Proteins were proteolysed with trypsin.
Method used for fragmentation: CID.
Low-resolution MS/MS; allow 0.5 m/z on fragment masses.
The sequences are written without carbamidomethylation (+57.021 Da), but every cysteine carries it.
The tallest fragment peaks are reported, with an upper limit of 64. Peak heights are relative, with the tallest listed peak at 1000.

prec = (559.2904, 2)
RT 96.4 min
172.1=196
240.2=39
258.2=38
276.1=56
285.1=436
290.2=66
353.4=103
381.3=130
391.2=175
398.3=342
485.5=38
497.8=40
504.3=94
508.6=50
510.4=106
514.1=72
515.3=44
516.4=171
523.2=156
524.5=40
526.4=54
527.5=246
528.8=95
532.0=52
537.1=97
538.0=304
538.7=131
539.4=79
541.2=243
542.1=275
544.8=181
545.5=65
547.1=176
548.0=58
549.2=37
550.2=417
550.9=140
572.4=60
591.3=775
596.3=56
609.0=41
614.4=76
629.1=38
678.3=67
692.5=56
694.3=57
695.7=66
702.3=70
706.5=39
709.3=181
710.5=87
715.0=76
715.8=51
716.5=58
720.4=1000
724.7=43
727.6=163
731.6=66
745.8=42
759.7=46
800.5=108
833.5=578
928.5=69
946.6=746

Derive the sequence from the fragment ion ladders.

The precursor sits at m/z 559.2904 with charge 2+, so the neutral mass is 1116.566 Da.

The y-ion series, read from the C-terminus, with a start of 19.018 (water plus a proton):
y2 276.1: +257.1 = a mass that would fit A + W, or C(+57.02) + P, or E + K/Q, or R + T
y3 391.2: +115.1 = D
y4 504.3: +113.1 = L/I
y5 591.3: +87.0 = S
y6 720.4: +129.1 = E
y7 833.5: +113.1 = L/I
y8 946.6: +113.1 = L/I
Difference between MH+ and the last y ion: 171.0 = a mass that would fit G + N

We read the b series from the N-terminus, starting from a proton (1.007):
b(n) 172.1: +171.1 = a mass that would fit G + N
b(n) 285.1: +113.0 = L/I
b(n) 398.3: +113.2 = L/I
b(n) 614.4: +216.1 = a mass that would fit D + T, or E + S

Together the steps give <gap 171.1>LLESLD<gap 257.1>, with each open stretch written as its mass. L = Leu or Ile.

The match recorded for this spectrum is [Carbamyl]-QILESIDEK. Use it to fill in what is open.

171.1 Da is [Carbamyl]-Q, whose residues add up to 171.064.
257.1 Da is EK, whose residues add up to 257.138.
Its calculated mass is 1116.566 Da, and the precursor gives 1116.566.

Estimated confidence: strong
Peak assignments: 172.1 [b1]; 258.2 [y2-H2O]; 276.1 [y2]; 285.1 [b2]; 381.3 [b3-NH3]; 391.2 [y3]; 398.3 [b3]; 504.3 [y4]; 550.2 [precursor-H2O++]; 591.3 [y5]; 596.3 [b5-H2O]; 614.4 [b5]; 720.4 [y6]; 833.5 [y7]; 928.5 [y8-H2O]; 946.6 [y8]